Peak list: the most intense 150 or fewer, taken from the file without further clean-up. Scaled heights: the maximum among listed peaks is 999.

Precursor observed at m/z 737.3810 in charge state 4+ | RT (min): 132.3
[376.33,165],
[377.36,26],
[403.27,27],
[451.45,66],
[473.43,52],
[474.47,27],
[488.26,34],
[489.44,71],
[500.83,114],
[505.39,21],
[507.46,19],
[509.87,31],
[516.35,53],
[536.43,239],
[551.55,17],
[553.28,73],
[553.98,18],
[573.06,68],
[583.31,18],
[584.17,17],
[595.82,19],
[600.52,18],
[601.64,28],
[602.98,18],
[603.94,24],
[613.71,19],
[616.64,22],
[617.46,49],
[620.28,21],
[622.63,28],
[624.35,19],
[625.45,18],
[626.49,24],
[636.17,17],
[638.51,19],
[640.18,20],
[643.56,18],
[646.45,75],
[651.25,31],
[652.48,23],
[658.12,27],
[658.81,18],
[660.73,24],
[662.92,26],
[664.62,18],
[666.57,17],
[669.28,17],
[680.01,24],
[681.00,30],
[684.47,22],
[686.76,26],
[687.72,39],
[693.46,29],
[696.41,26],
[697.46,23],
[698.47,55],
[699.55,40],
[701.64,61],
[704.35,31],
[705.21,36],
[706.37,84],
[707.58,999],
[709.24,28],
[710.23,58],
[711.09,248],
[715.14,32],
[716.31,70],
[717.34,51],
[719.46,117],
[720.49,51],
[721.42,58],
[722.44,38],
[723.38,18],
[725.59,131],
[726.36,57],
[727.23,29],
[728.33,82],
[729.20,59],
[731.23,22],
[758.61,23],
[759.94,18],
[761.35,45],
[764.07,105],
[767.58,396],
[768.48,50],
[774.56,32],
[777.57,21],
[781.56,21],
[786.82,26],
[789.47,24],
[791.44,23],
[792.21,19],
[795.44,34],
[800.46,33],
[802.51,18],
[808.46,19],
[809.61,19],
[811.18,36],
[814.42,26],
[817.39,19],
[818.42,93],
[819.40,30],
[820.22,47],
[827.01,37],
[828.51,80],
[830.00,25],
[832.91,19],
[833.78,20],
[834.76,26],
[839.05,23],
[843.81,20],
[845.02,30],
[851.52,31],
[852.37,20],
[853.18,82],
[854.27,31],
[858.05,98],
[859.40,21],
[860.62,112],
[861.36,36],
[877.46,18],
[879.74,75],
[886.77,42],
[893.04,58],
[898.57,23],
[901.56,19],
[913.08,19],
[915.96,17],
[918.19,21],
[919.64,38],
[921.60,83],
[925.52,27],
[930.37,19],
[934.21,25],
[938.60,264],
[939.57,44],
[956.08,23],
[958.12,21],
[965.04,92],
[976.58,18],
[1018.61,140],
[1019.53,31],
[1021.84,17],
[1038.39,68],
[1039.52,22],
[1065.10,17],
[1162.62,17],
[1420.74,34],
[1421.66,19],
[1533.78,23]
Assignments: y1 376.33, y2 489.44, y3 617.46, y7++ 536.43, y10++ 707.58, y11++ 764.07, y14++ 921.60, y15++ 965.04, b5 818.42, b6 919.64, b7 1018.61, b11 1420.74, b11++ 711.09, b12 1533.78, b12++ 767.58, b15++ 938.60, y5-NH3 860.62, y1 isotope 377.36, b5 isotope 819.40, b7 isotope 1019.53, b11 isotope 1421.66
ID: [TMT6plex]-DLC[Carbamidomethyl]SITVSGEEIPNMPPEMQLK[TMT6plex]
Reliability: 0.99
Mods: a TMT 6/10/11-plex tag on the N-terminus, carbamidomethylation on C3 and a TMT 6/10/11-plex tag on K22
Formula: C121[13C]8H214N28[15N]2O41S3
Error: -0.2 ppm
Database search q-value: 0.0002
Source protein: Glomulin (GLMN, Q92990)
Measured neutral mass: 2945.495 Da
Order taken from the database: D1-I5, G9-E11, P13-M15, P16-M19

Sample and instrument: The sample analysed here came from Homo sapiens. Protease used: trypsin. Instrument = Orbitrap Fusion Lumos; fragmentation = CID. The fragment scans are low resolution (about ±0.5 m/z).